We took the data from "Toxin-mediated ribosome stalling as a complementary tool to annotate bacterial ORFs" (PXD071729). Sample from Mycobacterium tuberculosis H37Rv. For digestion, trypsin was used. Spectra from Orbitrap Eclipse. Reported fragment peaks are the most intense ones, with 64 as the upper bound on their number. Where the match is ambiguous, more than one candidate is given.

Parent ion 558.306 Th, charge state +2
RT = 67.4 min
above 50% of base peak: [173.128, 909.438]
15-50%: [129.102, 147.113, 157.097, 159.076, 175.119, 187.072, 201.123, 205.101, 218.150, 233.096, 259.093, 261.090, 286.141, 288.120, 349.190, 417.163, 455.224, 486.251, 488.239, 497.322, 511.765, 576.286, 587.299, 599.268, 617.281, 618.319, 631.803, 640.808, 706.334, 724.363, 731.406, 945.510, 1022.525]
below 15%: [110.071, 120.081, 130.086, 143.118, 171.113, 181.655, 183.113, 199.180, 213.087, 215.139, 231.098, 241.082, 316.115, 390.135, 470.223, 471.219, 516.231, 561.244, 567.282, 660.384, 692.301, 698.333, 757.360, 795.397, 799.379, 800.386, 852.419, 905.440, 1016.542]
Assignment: VADVLSLNER 90%
PTMs: none; Molecular formula: C47H82N14O17; Matched intensity: 11%; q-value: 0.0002; Neutral mass: 1114.597 Da
Peak annotations:
| m/z | ion |
|---|---|
| 143.118 | a_2 |
| 171.113 | b_2 |
| 175.119 | y_1 |
| 286.141 | b_3 |
| 618.319 | y_5 |
| 731.406 | y_6 |
| 945.510 | y_8 |
| 1016.542 | y_9 |
Apparently also in the isolation window: TVTGEEVTMEELGGAHTHMAK [z=4] - y_1 147.113, b_2 201.123, y_2 218.150, y_3 349.190, y_4 486.251, b_5 488.239, y_5 587.299, b_6 617.281, y_6 724.363, y_7 795.397, y_8 852.419, y_9 909.438, y_10 1022.525